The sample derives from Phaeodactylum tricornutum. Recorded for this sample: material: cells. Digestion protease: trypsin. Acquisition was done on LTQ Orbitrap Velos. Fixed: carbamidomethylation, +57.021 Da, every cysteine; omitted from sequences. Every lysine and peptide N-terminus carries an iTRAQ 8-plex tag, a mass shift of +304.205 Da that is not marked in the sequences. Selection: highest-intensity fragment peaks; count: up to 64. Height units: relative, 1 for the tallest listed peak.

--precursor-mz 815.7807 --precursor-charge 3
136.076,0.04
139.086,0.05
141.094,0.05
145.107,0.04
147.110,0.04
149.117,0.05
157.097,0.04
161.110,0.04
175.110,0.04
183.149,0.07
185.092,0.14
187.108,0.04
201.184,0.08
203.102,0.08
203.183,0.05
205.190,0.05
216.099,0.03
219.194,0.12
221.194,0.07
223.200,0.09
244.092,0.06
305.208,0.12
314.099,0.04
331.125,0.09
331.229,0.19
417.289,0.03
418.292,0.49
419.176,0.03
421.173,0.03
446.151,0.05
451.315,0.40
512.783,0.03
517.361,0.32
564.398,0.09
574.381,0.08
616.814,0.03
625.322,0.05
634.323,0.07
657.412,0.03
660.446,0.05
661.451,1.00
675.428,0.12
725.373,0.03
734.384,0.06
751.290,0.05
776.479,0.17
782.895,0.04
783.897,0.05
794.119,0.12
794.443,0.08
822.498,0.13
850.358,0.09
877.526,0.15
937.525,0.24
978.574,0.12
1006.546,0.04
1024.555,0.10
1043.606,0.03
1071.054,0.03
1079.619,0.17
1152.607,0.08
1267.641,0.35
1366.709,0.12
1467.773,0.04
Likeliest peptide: IVGTFDSQDVTTTDPIK (prob. 99%)
Chemical formula: C94[13C]14H177N25[15N]2O36; Monoisotopic mass: 2444.3260 Da; Precursor mass error: -2.3 ppm; Matched intensity: 72%; Bonds covered: 16 of 16; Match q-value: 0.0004; Species: Phaeodactylum tricornutum; Order taken from the database: none
Marked peaks: 157.097 is internal VG | 185.092 is internal TT-H2O | 203.102 is internal TT | 244.092 is internal QD | 305.208 is cleaved tag | 331.125 is internal DSQ | 331.229 is y3²⁺ | 418.292 is b1 | 419.176 is internal TTTD | 446.151 is internal DSQD | 451.315 is y1 | 517.361 is b2 | 564.398 is y2 | 574.381 is b3 | 661.451 is y3 | 675.428 is b4 | 776.479 is y4 | 822.498 is b5 | 877.526 is y5 | 937.525 is b6 | 978.574 is y6 | 1006.546 is b7-H2O | 1024.555 is b7 | 1079.619 is y7 | 1152.607 is b8 | 1267.641 is b9 | 1366.709 is b10